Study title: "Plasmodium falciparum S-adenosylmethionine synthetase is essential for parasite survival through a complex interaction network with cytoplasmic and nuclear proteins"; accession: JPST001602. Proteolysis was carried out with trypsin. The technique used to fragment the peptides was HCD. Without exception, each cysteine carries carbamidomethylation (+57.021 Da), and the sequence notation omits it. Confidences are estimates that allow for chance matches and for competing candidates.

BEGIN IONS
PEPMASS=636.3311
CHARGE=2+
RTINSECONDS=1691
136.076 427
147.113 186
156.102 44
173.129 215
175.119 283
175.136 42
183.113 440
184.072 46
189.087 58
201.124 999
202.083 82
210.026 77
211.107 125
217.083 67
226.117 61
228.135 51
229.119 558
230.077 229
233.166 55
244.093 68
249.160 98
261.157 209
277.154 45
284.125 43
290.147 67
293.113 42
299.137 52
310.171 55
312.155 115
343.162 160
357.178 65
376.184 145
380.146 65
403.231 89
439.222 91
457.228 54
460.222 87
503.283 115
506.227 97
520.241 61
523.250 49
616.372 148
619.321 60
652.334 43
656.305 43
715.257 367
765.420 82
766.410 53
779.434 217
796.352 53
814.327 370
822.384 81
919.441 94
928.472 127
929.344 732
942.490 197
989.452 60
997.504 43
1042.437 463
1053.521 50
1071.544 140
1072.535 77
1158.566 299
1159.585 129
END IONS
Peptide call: ISEYYLNEIK
Confidence in the match: almost certain
Mods: none | Monoisotopic mass: 1270.6445 Da | Error: +2.5 ppm | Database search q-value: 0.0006 | Precursor neutral mass: 1270.648 Da
Ion assignments: [(136.076, "immonium Y"), (147.113, "y1"), (173.129, "a2"), (183.113, "b2-H2O"), (201.124, "b2"), (312.155, "b3-H2O"), (357.178, "internal LNE"), (380.146, "internal SEY"), (503.283, "y4"), (520.241, "internal YLNE"), (616.372, "y5"), (656.305, "b5"), (779.434, "y6"), (942.490, "y7"), (1053.521, "y8-H2O"), (1071.544, "y8"), (1158.566, "y9")]